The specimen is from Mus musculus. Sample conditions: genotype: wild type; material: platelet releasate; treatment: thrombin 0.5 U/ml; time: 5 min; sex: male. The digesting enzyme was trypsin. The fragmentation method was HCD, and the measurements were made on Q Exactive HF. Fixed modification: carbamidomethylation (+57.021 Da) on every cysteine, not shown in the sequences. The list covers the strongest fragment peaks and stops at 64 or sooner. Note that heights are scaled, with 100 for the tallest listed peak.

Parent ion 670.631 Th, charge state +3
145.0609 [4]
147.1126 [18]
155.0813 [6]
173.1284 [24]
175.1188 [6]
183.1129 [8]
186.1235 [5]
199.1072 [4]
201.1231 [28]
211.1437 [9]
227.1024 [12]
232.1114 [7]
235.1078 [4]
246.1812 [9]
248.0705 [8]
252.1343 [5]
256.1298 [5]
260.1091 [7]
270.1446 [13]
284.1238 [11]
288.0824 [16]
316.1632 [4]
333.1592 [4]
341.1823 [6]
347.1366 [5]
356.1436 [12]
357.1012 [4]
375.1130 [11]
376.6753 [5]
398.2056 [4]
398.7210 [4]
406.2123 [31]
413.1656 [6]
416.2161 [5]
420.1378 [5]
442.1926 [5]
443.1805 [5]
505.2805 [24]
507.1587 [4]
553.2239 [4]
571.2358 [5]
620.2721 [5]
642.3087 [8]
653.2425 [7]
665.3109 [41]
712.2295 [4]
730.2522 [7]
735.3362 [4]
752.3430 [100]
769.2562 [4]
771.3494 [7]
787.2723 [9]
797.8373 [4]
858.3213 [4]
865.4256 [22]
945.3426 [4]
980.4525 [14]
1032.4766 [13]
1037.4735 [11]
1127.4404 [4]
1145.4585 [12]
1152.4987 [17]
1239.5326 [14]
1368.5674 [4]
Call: VTSAGPEESDGDLSCVCVK
Estimated confidence: 99%
Monoisotopic mass: 2008.8718 Da | Matched intensity: 79% | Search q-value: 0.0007 | From protein: Platelet factor 4 (Pf4, Q9Z126) | Position in protein: 30-48 | Protein's organism: Mus musculus | Peptide ends: one end was not made by the enzyme | Stretches of unproven order: V1-T2, S3-G5, P6-E7
Assignments:
147.11,y1
155.08,internal GP
173.13,a2
183.11,b2-H2O
199.11,internal PE-CO
201.12,b2
227.10,internal PE
246.18,y2
248.07,internal SC
270.14,b3-H2O
284.12,internal GPE
288.08,internal DGD
333.16,y5²⁺
341.18,b4-H2O
347.14,internal SCV
356.14,internal PEE
375.11,internal SDGD
376.68,y6²⁺
398.21,b5-H2O
406.21,y3
413.17,internal GPEE
416.22,b5
420.14,internal CVC
505.28,y4
620.27,y11²⁺
642.31,b7
665.31,y5
752.34,y6
771.35,b8
797.84,y14²⁺
865.43,y7
980.45,y8
1037.47,y9
1127.44,b12-H2O
1145.46,b12
1152.50,y10
1239.53,y11
1368.57,y12